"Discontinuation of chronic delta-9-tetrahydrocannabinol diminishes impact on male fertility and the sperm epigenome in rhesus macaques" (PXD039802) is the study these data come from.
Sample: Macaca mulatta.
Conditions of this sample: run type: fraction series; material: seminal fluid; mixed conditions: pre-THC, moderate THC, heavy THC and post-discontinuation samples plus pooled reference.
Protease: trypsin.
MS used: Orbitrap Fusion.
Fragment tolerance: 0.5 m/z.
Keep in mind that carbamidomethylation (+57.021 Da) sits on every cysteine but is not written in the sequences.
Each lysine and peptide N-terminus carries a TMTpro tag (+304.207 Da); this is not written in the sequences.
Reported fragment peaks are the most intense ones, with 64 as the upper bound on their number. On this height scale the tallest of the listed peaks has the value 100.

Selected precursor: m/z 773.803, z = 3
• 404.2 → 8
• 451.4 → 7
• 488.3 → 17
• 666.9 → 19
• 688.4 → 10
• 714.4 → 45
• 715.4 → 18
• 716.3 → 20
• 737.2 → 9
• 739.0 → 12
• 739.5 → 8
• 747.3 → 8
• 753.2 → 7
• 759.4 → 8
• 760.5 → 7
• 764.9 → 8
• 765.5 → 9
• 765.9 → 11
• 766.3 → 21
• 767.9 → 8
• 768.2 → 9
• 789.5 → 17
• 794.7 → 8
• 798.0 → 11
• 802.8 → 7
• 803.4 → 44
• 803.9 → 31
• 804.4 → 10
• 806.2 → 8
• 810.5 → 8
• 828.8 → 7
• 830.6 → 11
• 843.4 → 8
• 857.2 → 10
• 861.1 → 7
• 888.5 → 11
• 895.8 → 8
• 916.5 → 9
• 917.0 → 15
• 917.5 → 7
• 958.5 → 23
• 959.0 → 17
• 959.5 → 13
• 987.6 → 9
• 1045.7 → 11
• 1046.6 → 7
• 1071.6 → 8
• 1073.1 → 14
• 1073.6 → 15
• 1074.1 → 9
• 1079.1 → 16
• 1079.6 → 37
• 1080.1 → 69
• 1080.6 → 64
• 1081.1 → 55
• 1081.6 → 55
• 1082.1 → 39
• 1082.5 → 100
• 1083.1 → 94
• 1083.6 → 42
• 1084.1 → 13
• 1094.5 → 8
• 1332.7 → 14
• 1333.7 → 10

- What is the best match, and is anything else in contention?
    VGNLTVVGKEPESILR | 0.99

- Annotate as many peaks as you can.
  * 488.3 = y4
* 714.4 = y6
* 843.4 = y7
* 1332.7 = y9
* 666.9 = y9 2+
* 716.3 = y10 2+
* 766.3 = y11 2+
* 958.5 = y15 2+
* 404.2 = b1
* 688.4 = b4
* 789.5 = b5
* 888.5 = b6
* 987.6 = b7
* 739.0 = b9 2+
* 803.4 = b10 2+
* 917.0 = b12 2+
* 1073.6 = b15 2+
* 794.7 = b10-H2O 2+
* 767.9 = p-H2O 3+
* 715.4 = y6 iso1
* 1333.7 = y9 iso1

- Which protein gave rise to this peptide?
  Aspartate aminotransferase (GOT1, H9EVG6), residues 268 to 283.

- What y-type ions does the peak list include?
  y4, y6, y7, y9, y10, y11 and y15.